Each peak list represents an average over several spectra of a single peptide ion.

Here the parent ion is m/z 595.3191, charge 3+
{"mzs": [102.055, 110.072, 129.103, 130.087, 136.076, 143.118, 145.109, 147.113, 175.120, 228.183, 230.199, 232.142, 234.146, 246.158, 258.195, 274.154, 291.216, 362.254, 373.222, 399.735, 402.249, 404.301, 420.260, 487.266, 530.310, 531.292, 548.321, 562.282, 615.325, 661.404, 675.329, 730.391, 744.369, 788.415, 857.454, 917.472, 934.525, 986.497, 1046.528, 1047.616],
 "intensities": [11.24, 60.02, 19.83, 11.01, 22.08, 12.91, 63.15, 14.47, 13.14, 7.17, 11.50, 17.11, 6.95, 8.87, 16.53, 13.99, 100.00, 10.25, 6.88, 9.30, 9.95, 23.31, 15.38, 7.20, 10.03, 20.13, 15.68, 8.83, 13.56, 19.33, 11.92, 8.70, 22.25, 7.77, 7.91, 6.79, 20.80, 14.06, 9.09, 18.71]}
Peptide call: [iTRAQ4plex]-LDNQEIEHIQEK[iTRAQ4plex], probability 0.99
Chemical formula: C71[13C]6H126N20[15N]2O26
Matched intensity: 63%
Residues the ladder does not order: none
Peak assignments: 291.216 y1, 420.260 y2, 548.321 y3, 661.404 y4, 399.735 y5++, 258.195 b1, 373.222 b2, 487.266 b3, 615.325 b4, 744.369 b5, 857.454 b6, 986.497 b7, 562.282 b8++, 402.249 y2-H2O, 530.310 y3-H2O, 531.292 y3-NH3, 230.199 a1, 102.055 imm E, 110.072 imm H, 145.109 intact tag

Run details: This one is from Plasmodium falciparum. Method used for fragmentation: HCD.